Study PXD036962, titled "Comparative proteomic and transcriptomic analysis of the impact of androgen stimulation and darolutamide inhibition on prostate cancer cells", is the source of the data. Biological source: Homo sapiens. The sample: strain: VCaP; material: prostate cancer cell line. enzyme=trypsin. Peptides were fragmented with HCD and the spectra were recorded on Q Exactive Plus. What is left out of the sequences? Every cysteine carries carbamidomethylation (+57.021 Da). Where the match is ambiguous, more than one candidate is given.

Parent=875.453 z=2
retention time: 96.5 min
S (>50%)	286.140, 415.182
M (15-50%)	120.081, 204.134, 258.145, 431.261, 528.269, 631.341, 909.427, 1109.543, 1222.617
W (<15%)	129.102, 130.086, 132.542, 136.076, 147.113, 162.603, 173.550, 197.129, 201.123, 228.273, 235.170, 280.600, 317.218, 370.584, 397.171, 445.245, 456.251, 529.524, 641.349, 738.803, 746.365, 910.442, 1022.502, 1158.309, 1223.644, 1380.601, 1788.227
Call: [+27.9949]-SGIEILSLYDAENLGK
ID confidence: 0.85
Elemental formula: C77H124N18O28
Backbone bonds with an ion: 11 of 15
Species: Homo sapiens
Measured neutral mass: 1748.891 Da
Order taken from the database: S1-I3, S7-L8, A11-E12
Annotated peaks: [(129.102, "y1-H2O"), (130.086, "y1-NH3"), (136.076, "imm(Y)"), (147.113, "y1"), (201.123, "internal-LS"), (204.134, "y2"), (258.145, "a3"), (286.140, "b3"), (317.218, "y3"), (397.171, "b4-H2O"), (415.182, "b4"), (431.261, "y4"), (528.269, "b5"), (631.341, "y6"), (641.349, "b6"), (746.365, "y7"), (909.427, "y8"), (1109.543, "y10"), (1222.617, "y11")]